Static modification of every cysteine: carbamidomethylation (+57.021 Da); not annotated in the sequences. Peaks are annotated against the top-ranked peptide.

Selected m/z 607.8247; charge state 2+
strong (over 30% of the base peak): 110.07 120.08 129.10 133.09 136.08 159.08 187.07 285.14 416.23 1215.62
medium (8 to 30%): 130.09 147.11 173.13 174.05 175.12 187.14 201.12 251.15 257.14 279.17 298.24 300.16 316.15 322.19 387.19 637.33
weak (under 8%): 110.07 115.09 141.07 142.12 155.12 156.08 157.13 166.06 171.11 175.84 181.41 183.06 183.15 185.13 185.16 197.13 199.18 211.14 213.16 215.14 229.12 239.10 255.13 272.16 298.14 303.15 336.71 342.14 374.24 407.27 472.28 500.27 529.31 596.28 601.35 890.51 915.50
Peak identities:
279.17,y2 +FL
416.23,y3 +H
529.31,y4 +I
915.50,y8
187.07,b2 +DA
300.16,b3 +L
387.19,b4 +S
159.08,a2
272.16,a3
298.14,LSD-18 internal
316.15,LSD internal
322.19,AIH internal
110.07,imm H
120.08,imm F
Sequence: DALSDLAIHFL
Match probability: 99%
Not ruled out: n/a
Modifications: none; Error: +0.5 ppm; Share of listed intensity explained: 44%; Precursor neutral mass: 1213.635 Da; Order taken from the database: D1-A2, D5-A7, F10-L11

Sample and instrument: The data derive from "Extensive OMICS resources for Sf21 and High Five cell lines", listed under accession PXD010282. The study's record names Spodoptera frugiperda and Trichoplusia ni. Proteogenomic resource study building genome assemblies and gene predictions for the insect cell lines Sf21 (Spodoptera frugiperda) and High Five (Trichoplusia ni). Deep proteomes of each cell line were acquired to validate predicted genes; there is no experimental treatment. Experimental condition: strain: Sf21; material: cells; extract: tryptic peptides, high pH reversed-phase prefractionated; method: MaxQuant Andromeda peak list, HCD FTMS. Proteins were cut into peptides with trypsin. Processing: isotope clusters collapsed and converted to charge 1; other peaks left as measured.